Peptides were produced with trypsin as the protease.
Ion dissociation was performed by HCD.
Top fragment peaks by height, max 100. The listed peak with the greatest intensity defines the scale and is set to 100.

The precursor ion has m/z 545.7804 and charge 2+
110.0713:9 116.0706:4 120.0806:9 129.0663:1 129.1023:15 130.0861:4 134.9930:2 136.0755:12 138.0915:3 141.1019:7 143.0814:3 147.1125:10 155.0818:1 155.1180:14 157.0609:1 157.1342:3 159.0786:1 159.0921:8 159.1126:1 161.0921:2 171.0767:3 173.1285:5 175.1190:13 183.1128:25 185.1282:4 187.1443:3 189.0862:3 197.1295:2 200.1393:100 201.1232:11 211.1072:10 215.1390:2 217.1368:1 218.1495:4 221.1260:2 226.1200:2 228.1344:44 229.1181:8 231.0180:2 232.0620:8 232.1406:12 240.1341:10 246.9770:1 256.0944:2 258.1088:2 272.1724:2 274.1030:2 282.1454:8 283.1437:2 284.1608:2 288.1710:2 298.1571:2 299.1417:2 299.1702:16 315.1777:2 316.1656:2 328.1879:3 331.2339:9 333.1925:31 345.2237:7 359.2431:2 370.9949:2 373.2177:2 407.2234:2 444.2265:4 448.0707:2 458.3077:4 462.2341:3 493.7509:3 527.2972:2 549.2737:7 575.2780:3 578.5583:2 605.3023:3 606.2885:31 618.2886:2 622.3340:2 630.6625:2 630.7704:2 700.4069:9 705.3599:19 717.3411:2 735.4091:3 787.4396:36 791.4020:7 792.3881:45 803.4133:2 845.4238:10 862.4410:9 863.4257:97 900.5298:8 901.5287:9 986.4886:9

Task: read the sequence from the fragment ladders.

Since the precursor at m/z 545.7804 has charge 2+, its neutral mass is 1089.546 Da.

y series, reading in from the C-terminus, initial value water plus a proton (19.018):
y1 147.1125: +128.0947 = K
y2 333.1925: +186.0800 = W
y3 462.2341: +129.0416 = possibly E
y5 606.2885: +144.0544 = tentatively G + S, order unknown
y6 705.3599: +99.0714 = V
y7 792.3881: +87.0282 = S
y8 863.4257: +71.0376 = A
Difference between MH+ and the last y ion: 227.13 = tentatively A + R, or L/I + N, or Q + V, order unknown

Reading from the N-terminal end, the b series starts at a proton (1.007):
b2 228.1344: +227.1271 = tentatively A + R, or L/I + N, or Q + V, order unknown
b3 299.1702: +71.0358 = A

These steps get as far as [227.1271]ASV[144.0544][129.0416]WK, leaving the gaps open.

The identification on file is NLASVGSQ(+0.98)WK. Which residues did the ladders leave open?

The gap of 227.1271 is NL, calculated 227.127.
The gap of 144.0544 is GS, calculated 144.053.
The gap of 129.0416 is Q(+0.98), calculated 129.043.
Calculated mass 1089.545 Da; observed 1089.546 Da.

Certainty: 99%
Peak labels:
y1+ 147.1125
y2+ 333.1925
y3+ 462.2341
y5+ 606.2885
y6+ 705.3599
y7+ 792.3881
y8+ 863.4257
b2+ 228.1344
b3+ 299.1702
y1-H2O+ 129.1023
y1-NH3+ 130.0861
y2-NH3+ 316.1656
y3-H2O+ 444.2265
b2-NH3+ 211.1072
b3-NH3+ 282.1454
a2+ 200.1393
int. LA-CO 157.1342
int. LA 185.1282
int. GSQ(+0.98)-H2O 256.0944
int. GSQ(+0.98) 274.1030
imm W 159.0921